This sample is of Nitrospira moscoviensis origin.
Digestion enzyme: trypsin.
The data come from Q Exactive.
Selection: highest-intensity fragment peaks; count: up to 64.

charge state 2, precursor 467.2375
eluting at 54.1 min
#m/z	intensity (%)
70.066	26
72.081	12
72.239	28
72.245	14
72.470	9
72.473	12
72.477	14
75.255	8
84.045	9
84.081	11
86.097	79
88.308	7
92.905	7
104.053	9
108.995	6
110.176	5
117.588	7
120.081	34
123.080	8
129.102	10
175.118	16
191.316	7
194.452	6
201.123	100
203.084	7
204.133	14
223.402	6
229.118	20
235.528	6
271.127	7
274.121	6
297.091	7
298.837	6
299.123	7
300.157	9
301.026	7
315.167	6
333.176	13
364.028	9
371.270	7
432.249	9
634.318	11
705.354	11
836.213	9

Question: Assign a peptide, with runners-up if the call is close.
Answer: DLAAMVEGK [secure]

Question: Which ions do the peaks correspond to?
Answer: a2 201.12, immonium L/I 86.10, b2 229.12, y2 204.13, y3 333.18, immonium V 72.08, y7 705.35, immonium K-NH3 84.08, y6 634.32, y1-H2O 129.10, y4 432.25, b3 300.16, immonium M 104.05, immonium E-H2O 84.05, internal AM 203.08, y3-H2O 315.17, internal AAM 274.12

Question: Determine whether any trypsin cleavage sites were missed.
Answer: Missed cleavages: none.

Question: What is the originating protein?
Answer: HyfR-type DNA-binding transcriptional activator (Modular protein) (NITMOv2_0435, A0A0K2G7B6), residues 706 to 714.